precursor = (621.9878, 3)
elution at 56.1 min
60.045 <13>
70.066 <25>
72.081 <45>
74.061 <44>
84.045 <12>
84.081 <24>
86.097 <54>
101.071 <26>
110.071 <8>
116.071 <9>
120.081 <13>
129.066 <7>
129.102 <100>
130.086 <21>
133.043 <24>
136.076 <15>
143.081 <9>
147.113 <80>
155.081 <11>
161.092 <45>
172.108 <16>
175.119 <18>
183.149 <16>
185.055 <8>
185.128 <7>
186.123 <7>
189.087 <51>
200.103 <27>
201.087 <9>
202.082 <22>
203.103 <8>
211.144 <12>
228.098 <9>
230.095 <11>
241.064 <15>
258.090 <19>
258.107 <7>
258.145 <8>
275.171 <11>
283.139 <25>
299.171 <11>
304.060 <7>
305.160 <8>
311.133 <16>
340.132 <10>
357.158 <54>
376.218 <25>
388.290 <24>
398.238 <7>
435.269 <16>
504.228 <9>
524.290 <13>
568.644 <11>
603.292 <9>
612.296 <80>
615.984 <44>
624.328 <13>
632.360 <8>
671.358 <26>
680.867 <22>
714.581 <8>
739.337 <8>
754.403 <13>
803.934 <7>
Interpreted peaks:
mz,ion
147.11,y1
74.06,y1^2
388.29,y3
632.36,y5
624.33,y11^2
680.87,y12^2
754.40,y13^2
803.93,y14^2
568.64,y15^3
258.09,b2
357.16,b3
504.23,b4
129.10,y1-H2O
130.09,y1-NH3
133.04,a1
230.10,a2
615.98,precursor-H2O^3
258.15,int LGS
60.05,imm S
70.07,imm P
72.08,imm V
84.05,imm E-H2O
84.08,imm K-NH3
86.10,imm L/I
120.08,imm F
Peptide: C[Carbamidomethyl]PVFLGSKEDVEDLKK (90%)
Theoretical neutral mass: 1862.9448 Da | Matched intensity: 52% | Cleavages seen: 8 of 15 | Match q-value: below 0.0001 | Protein: Fructose-1,6-bisphosphatase (CNAG_00057, J9VKH0) | Location: 323-338 | Taxon: Cryptococcus neoformans | Residues whose order the peaks leave open: G6-V11, E12-D13, L14-K15

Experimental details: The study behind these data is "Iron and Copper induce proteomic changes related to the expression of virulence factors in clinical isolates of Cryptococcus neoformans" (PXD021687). The sample comes from Cryptococcus neoformans VNI. Cells were broken by bead beating in lysis buffer and the cytoplasmic extract was cleaned on a concentrator gel. Proteins were reduced, alkylated and digested in-gel with trypsin. Label-free nanoLC-MS/MS was run on an EASY-nLC1000 with a Q Exactive HF. Cleavage enzyme: trypsin. Acquisition instrument: Q Exactive HF.